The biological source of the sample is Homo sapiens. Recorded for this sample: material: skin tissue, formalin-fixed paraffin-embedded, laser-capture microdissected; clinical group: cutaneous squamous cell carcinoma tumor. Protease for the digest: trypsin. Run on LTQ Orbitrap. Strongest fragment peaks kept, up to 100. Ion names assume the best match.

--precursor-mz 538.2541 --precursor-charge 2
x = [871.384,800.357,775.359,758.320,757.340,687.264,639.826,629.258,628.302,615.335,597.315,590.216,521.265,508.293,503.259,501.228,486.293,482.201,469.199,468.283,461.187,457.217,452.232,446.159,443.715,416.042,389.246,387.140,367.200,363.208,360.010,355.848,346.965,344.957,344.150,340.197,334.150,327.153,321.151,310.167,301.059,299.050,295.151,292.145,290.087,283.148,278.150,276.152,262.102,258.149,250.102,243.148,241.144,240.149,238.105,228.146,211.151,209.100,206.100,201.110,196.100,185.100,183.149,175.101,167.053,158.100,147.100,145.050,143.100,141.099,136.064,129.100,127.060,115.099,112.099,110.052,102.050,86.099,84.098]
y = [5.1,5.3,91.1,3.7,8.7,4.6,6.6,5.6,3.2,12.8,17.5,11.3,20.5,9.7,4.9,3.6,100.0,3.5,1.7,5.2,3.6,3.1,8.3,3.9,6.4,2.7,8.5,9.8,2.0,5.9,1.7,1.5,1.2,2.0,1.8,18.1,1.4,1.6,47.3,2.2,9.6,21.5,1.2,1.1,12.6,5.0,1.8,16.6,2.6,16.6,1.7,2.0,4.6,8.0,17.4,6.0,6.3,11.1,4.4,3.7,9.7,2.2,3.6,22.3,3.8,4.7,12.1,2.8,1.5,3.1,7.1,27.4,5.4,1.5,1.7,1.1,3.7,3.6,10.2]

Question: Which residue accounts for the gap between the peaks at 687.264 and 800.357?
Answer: The residue matching the gap of 113.093 is leucine or isoleucine (L/I), residue mass 113.084.

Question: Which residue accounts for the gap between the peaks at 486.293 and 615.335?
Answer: The separation is 129.042, consistent with glutamate (E) at residue mass 129.043.

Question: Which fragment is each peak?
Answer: 86.099 -> imm(L/I), 129.100 -> y1-18, 258.149 -> y2-18, 276.152 -> y2, 389.246 -> y3, 443.715 -> y7-17^2, 452.232 -> y7^2, 461.187 -> b3, 468.283 -> y4-18, 486.293 -> y4, 590.216 -> b4, 597.315 -> y5-18, 615.335 -> y5, 687.264 -> b5, 757.340 -> y6-18, 775.359 -> y6, 800.357 -> b6

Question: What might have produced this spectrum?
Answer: [+57.0215]-DKC[+57.0215]EPLEK - 0.85 or another sequence or form - 0.15

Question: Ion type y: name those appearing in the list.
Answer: y2, y3, y4, y5, y6 and y7.

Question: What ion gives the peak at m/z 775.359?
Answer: The peak at m/z 775.359 belongs to y6, i.e. the last 6 residues (CEPLEK), charge 1+.